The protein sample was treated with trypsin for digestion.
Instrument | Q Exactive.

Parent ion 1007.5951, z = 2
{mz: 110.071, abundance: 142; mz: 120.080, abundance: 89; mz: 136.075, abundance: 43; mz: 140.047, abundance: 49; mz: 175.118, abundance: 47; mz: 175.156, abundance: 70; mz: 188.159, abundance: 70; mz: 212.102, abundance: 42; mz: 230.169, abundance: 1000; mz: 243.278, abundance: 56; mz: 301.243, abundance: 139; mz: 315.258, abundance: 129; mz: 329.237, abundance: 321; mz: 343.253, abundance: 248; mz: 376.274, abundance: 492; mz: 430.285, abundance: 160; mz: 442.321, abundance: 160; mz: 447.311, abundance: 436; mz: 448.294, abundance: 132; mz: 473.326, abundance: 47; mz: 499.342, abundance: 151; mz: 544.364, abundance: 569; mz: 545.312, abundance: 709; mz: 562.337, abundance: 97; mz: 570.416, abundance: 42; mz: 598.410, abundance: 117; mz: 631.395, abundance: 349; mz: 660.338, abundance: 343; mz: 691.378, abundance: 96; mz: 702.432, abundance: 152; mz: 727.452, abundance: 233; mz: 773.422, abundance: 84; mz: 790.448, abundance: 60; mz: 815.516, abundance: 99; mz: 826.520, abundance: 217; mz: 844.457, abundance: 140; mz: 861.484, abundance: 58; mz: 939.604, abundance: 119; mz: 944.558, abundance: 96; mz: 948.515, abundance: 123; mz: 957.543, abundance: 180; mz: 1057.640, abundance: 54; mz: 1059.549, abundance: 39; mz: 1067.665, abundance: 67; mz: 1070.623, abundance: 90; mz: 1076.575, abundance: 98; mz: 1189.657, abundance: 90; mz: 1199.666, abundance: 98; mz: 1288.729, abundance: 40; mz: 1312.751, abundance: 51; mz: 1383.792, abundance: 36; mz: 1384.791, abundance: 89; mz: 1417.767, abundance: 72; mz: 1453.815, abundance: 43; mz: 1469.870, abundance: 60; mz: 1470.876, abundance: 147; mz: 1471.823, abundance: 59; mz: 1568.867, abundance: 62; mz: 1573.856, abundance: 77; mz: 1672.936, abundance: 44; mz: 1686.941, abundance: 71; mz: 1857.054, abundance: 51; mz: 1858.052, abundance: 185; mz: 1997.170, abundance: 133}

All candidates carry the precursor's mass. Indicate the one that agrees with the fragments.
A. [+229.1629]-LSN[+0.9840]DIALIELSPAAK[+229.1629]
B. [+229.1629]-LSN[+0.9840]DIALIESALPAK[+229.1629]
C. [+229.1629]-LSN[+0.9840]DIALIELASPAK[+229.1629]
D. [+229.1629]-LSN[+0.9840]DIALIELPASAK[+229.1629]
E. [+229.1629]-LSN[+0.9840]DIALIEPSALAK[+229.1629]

C fits best. b and y ions matched: 17 for A, 16 for B, 20 for C, 17 for D and 15 for E.

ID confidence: confident
Ions assigned: {"intact tag": 230.169, "a1": 315.258, "b1": 343.253, "y1": 376.274, "b2": 430.285, "y2": 447.311, "y3": 544.364, "b3": 545.312, "y4": 631.395, "b4": 660.338, "y5": 702.432, "b5": 773.422, "y6": 815.516, "b6": 844.457, "y7": 944.558, "b7": 957.543, "y8": 1057.640, "b8": 1070.623, "b9": 1199.666, "b10": 1312.751, "b11": 1383.792, "y12": 1469.870}